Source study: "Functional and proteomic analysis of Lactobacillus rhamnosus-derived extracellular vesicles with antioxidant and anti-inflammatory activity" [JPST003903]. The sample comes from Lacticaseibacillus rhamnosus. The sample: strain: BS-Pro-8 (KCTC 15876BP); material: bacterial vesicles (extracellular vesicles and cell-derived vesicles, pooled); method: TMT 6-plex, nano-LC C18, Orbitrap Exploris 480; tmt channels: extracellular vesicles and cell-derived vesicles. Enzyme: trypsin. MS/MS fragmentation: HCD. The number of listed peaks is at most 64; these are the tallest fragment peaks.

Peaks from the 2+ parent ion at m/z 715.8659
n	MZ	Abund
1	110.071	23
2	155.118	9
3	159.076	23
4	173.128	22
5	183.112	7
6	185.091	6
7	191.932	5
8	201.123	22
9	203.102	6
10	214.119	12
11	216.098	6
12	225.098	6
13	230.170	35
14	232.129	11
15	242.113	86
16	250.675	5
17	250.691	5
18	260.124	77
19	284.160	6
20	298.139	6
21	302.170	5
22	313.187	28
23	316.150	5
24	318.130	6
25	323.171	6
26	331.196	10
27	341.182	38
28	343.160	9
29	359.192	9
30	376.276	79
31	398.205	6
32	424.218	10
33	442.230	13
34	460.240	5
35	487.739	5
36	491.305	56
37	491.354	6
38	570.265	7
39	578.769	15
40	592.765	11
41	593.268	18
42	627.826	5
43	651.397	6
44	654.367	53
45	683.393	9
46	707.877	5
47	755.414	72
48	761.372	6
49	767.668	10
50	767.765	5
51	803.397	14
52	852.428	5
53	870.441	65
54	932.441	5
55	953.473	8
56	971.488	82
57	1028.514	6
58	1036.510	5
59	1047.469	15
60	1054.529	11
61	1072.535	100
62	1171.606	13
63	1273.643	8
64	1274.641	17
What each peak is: 159.076 is b2; 173.128 is internal TV-CO; 183.112 is internal TV-H2O; 185.091 is internal TT-H2O; 201.123 is internal TV; 203.102 is internal TT; 230.170 is cleaved tag; 232.129 is a3; 242.113 is b3-H2O; 260.124 is b3; 284.160 is internal TVT-H2O; 302.170 is internal TVT; 318.130 is internal TTD; 331.196 is a4; 341.182 is b4-H2O; 359.192 is b4; 376.276 is y1; 442.230 is b5-H2O; 460.240 is b5; 491.305 is y2; 627.826 is y9-H2O^2; 654.367 is y3; 755.414 is y4; 852.428 is y5-H2O; 870.441 is y5; 953.473 is y6-H2O; 971.488 is y6; 1054.529 is y7-H2O; 1072.535 is y7; 1171.606 is y8
Likeliest peptide: TGTVTTDTYDK(+229.16), probability 99%
Modifications: a TMT 6/10/11-plex tag on K11
Formula: C58[13C]4H100N13[15N]O24
Precursor error: +2.3 ppm
Share of listed intensity explained: 75%
Cleavages seen: 9 of 10
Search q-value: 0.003
Measured neutral mass: 1429.717 Da